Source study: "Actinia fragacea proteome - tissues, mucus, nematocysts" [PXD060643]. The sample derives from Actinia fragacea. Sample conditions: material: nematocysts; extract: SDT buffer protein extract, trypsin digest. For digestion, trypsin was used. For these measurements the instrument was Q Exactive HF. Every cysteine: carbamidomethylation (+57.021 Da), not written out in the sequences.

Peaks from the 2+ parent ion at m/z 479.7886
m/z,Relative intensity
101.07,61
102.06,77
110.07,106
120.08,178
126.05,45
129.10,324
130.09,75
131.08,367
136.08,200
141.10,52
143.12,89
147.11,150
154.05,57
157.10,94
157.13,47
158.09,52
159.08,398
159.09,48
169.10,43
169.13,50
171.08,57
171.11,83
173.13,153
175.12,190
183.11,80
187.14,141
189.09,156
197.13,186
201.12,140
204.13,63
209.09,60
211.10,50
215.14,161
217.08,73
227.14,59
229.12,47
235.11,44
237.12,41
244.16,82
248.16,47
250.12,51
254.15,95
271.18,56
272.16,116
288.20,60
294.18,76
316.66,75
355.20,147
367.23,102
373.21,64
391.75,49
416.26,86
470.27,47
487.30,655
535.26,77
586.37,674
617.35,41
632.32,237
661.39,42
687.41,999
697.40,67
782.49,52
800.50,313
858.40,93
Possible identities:
1. SALTVAQLR, probability 99%
PTMs: none; Molecular formula: C41H75N13O13; Calculated mass: 957.5607 Da; Precursor mass error: +2.0 ppm; Matched intensity: 64%; Bonds covered: 7 of 8; Source protein: Glucose-6-phosphate 1-dehydrogenase (LOC116289479, A0A6P8HAY2); Protein positions: 90-98; Precursor neutral mass: 957.563 Da; Residues the ladder does not order: S1-A2
Fragment matches: 101.07 immonium Q; 131.08 a2; 143.12 VA-CO internal; 158.09 y1-NH3; 159.08 b2; 171.11 VA internal; 173.13 TV-CO internal; 175.12 y1; 183.11 TV-H2O internal; 187.14 LT-CO internal; 197.13 LT-H2O internal; 201.12 TV internal; 215.14 LT internal; 244.16 a3; 254.15 b3-H2O; 271.18 y2-NH3; 272.16 b3; 288.20 y2; 355.20 b4-H2O; 373.21 b4; 391.75 y7-H2O++; 416.26 y3; 470.27 y4-NH3; 487.30 y4; 586.37 y5; 687.41 y6; 782.49 y7-H2O; 800.50 y7